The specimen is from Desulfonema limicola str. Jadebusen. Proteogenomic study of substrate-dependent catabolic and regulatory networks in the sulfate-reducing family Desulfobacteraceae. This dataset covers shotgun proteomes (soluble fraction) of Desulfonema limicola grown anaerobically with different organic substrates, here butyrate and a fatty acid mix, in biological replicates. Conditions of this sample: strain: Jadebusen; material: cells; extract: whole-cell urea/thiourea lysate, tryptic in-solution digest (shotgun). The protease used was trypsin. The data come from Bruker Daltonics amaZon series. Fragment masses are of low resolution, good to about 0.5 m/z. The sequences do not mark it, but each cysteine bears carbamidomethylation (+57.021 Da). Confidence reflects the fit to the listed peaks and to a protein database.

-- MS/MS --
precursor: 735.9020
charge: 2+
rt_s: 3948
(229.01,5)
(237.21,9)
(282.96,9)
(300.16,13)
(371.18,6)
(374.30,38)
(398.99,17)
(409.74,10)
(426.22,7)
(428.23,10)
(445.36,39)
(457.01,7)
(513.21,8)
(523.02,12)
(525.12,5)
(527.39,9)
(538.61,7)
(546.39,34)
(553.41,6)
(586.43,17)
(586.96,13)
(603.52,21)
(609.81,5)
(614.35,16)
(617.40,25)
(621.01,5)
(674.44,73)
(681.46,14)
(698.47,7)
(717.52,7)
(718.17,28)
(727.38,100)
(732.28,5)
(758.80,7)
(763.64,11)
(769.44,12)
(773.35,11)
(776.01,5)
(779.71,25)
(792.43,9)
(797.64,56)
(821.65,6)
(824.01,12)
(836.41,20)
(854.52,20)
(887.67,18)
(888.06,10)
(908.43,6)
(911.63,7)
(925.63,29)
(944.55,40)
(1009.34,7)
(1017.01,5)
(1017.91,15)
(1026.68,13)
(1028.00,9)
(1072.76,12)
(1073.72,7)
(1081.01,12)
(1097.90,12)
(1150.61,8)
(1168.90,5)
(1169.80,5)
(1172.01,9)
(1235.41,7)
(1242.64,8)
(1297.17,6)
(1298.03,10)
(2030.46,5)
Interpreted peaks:
- y(3), 374.30
- y(4), 445.36
- y(5), 546.39
- y(6), 617.40
- y(7), 674.44
- y(9), 887.67
- y(10), 944.55
- y(12), 1072.76
- y(13)++, 586.43
- b(3), 300.16
- b(6), 527.39
- b(8), 698.47
- b(9), 797.64
- b(10), 854.52
- b(11), 925.63
- b(12), 1026.68
- b(14), 1168.90
- b(8)-NH3, 681.46
- b(11)-NH3, 908.43
- y(4)-NH3 or a(5), 428.23
- p-H2O++, 727.38
- y(12) isotope, 1073.72
Leading candidate: VTVVGAGNVGATAAQR
Confidence: 99%
Runners-up: none
Modifications: none
Elemental formula: C61H107N21O21
Calculated mass: 1469.7950 Da
Bonds covered: 11 of 15
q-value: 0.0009
Species: Desulfonema limicola
Neutral mass: 1469.789 Da
Order not fixed by the main ion series: V1-V3, G5-A6, Q15-R16